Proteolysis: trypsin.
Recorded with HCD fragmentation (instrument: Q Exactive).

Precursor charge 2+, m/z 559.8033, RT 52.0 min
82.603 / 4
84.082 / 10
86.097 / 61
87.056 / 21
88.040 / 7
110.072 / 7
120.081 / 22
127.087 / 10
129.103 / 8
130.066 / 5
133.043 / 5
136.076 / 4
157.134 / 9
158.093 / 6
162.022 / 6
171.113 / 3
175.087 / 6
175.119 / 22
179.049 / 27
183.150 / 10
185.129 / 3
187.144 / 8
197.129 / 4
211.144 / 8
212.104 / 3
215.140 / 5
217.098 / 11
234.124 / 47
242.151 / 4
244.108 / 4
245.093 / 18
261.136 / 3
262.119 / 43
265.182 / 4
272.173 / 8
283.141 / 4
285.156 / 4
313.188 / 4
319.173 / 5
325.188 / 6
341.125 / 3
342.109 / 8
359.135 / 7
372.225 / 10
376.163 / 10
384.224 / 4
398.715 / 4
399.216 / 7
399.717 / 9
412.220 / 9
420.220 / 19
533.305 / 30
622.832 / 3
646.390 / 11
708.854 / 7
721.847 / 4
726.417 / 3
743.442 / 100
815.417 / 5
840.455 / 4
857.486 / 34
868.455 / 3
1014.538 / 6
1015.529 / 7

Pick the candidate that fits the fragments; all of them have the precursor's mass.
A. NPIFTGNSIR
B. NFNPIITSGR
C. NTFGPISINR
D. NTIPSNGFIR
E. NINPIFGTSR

B, peptide NFNPIITSGR.

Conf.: near certain, 99%
Peak annotations: y1 at 175.12 | y3 at 319.17 | y4 at 420.22 | y5 at 533.31 | y6 at 646.39 | y7 at 743.44 | y7++ at 372.23 | y8 at 857.49 | b2 at 262.12 | b3 at 376.16 | y1-NH3 at 158.09 | y7-NH3 at 726.42 | y8-NH3 at 840.46 | b2-H2O at 244.11 | b2-NH3 at 245.09 | b3-NH3 at 359.14 | a1 at 87.06 | a2 at 234.12 | PI-CO internal at 183.15 | IT-CO internal at 187.14 | IT-H2O internal at 197.13 | PI internal at 211.14 | NP internal at 212.10 | IT internal at 215.14 | NPI internal at 325.19 | imm(L/I) at 86.10 | imm(F) at 120.08